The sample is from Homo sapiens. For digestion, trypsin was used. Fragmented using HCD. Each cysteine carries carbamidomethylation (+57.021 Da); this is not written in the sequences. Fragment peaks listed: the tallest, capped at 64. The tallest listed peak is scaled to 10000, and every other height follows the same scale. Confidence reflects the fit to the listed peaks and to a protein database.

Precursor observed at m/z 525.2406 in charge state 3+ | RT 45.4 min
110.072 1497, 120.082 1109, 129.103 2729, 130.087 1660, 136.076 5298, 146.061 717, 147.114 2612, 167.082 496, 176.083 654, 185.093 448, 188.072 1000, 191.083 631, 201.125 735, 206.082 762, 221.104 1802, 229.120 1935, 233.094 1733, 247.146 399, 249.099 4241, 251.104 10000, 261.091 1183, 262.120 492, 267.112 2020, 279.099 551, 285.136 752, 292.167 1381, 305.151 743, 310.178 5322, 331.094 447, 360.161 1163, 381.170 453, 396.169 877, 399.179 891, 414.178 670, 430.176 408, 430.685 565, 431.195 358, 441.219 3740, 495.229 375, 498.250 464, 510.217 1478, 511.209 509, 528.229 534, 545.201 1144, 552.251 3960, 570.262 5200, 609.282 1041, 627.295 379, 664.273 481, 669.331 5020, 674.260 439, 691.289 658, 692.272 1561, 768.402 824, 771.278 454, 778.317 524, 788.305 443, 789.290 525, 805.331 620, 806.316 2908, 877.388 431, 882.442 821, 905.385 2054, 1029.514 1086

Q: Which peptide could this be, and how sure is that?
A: {"DYQ[Deamidated]HFNVVEMYK": "near certain"}

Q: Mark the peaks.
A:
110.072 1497 immonium H, 120.082 1109 immonium F, 129.103 2729 y(1)-H2O, 130.087 1660 y(1)-NH3, 136.076 5298 immonium Y, 146.061 717 unassigned, 147.114 2612 y(1), 167.082 496 unassigned, 176.083 654 unassigned, 185.093 448 unassigned, 188.072 1000 unassigned, 191.083 631 unassigned, 201.125 735 int. VE-CO, 206.082 762 unassigned, 221.104 1802 unassigned, 229.120 1935 int. VE, 233.094 1733 unassigned, 247.146 399 unassigned, 249.099 4241 unassigned, 251.104 10000 a(2), 261.091 1183 b(2)-H2O, 262.120 492 int. FN, 267.112 2020 int. Q[Deamidated]H, 279.099 551 b(2), 285.136 752 int. HF, 292.167 1381 y(2)-H2O, 305.151 743 unassigned, 310.178 5322 y(2), 331.094 447 unassigned, 360.161 1163 int. VEM, 381.170 453 unassigned, 396.169 877 unassigned, 399.179 891 int. HFN, 414.178 670 int. Q[Deamidated]HF, 430.176 408 int. YQ[Deamidated]H, 430.685 565 unassigned, 431.195 358 unassigned, 441.219 3740 y(3), 495.229 375 unassigned, 498.250 464 int. HFNV, 510.217 1478 unassigned, 511.209 509 unassigned, 528.229 534 unassigned, 545.201 1144 b(4), 552.251 3960 y(4)-H2O, 570.262 5200 y(4), 609.282 1041 unassigned, 627.295 379 unassigned, 664.273 481 a(5), 669.331 5020 y(5), 674.260 439 b(5)-H2O, 691.289 658 unassigned, 692.272 1561 b(5), 768.402 824 y(6), 771.278 454 unassigned, 778.317 524 a(6), 788.305 443 b(6)-H2O, 789.290 525 b(6)-NH3, 805.331 620 unassigned, 806.316 2908 b(6), 877.388 431 a(7), 882.442 821 y(7), 905.385 2054 b(7), 1029.514 1086 y(8)

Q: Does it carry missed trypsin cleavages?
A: None.

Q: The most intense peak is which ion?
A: m/z 251.104 is identified as a(2), representing the first 2 residues (DY), charge 1+, minus CO.

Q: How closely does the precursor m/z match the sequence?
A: Theory gives m/z 525.2379; the error is then +5.1 ppm.